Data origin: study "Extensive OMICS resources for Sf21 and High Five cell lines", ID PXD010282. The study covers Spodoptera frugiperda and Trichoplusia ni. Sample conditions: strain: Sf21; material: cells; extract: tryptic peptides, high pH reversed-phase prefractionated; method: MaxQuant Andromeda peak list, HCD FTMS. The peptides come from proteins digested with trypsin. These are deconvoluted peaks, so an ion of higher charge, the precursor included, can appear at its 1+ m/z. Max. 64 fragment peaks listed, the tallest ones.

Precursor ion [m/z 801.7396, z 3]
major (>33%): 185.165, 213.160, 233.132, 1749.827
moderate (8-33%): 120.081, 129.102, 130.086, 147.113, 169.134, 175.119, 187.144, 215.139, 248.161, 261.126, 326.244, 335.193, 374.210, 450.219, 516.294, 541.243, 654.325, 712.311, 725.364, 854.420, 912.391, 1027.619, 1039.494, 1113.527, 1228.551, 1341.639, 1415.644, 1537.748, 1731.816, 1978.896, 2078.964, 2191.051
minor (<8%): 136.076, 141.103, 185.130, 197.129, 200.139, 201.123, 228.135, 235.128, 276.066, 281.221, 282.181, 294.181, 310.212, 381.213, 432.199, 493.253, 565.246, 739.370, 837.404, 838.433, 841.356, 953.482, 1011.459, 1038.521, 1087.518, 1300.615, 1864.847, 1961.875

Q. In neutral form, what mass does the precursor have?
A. 2402.197 Da, calculated as (m/z − 1.00728) × 3.

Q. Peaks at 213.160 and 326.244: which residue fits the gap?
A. Subtraction gives 113.084, which matches the residue mass of leucine or isoleucine (L/I) (113.084).

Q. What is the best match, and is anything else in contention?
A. {"LVLVNDPDADRLAVAEFDDSTK": "99%"}

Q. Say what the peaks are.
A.
m/z 1749.827: y16
m/z 185.165: a2
m/z 213.160: b2
m/z 1537.748: y14
m/z 326.244: b3
m/z 335.193: y3
m/z 1978.896: y18
m/z 147.113: y1
m/z 120.081: Imm-F
m/z 2191.051: y20
m/z 450.219: y4
m/z 129.102: y1-H2O
m/z 912.391: y8
m/z 248.161: y2
m/z 130.086: y1-NH3
m/z 1731.816: y16-H2O
m/z 1039.494: y19(2+)
m/z 712.311: y6
m/z 1864.847: y17
m/z 565.246: y5
m/z 1961.875: y18-NH3
m/z 841.356: y7
m/z 185.130: int LA
m/z 1011.459: y9
m/z 1087.518: y20-NH3(2+)

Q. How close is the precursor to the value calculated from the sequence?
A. Error +0.2 ppm vs. calculated m/z 801.7395.

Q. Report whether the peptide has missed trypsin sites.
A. Uncut after R11; total 1.

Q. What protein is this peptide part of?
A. Phosphopentomutase (LOC118265411, A0A9R0CYY6, Spodoptera frugiperda), residues 308 to 329 (other genes whose proteins hold it: 1).